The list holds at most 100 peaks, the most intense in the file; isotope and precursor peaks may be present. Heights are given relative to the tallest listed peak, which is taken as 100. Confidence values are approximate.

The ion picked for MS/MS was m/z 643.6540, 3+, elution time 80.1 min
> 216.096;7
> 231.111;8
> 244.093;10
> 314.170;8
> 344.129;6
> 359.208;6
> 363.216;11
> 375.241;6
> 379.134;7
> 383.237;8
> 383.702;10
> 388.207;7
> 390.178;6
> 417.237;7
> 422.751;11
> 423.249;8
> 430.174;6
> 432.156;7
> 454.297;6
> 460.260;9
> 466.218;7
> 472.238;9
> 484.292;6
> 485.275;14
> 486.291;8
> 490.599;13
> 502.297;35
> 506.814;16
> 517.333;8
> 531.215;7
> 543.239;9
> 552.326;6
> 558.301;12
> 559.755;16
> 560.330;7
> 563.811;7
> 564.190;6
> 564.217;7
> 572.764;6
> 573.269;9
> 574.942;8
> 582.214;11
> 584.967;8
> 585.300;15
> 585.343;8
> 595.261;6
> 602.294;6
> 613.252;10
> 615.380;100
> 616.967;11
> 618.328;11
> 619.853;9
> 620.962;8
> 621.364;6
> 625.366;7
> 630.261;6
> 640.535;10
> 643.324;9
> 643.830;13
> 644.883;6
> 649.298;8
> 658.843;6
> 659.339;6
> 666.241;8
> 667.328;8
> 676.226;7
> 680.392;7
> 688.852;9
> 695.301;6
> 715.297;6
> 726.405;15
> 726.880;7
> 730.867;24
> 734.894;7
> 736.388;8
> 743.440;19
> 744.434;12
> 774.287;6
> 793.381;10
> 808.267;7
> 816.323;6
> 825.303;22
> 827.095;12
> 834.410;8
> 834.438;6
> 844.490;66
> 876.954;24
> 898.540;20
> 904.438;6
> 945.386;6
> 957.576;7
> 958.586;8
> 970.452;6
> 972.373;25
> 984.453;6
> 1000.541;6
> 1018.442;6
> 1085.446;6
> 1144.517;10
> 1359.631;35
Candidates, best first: {"NEFGFDDFLTQIQQVK": "99%"}
Mods: none
Calculated mass: 1927.9316 Da
Precursor error: +4.4 ppm
Matched intensity: 35%
Protein's organism: Flavobacterium johnsoniae
Measured neutral mass: 1927.940 Da
Stretches of unproven order: N1-E2, F3-F5, Q13-K16
Identified fragments: 216.096 a2; 244.093 b2; 422.751 y7^2; 423.249 y7^2+i; 430.174 b4-H2O; 485.275 y4-NH3; 502.297 y4; 595.261 b5; 615.380 y5; 658.843 y11-H2O^2; 659.339 y11-NH3^2; 726.405 y6-NH3; 743.440 y6; 808.267 b7-NH3; 825.303 b7; 834.438 y14-H2O^2; 844.490 y7; 957.576 y8; 958.586 y8+i; 972.373 b8; 1085.446 b9

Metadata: This one is from Flavobacterium johnsoniae. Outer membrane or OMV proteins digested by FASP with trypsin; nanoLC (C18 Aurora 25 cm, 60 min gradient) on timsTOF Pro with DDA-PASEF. Recorded for this sample: medium: CYE medium. Enzyme used for proteolysis: trypsin. The data come from timsTOF Pro.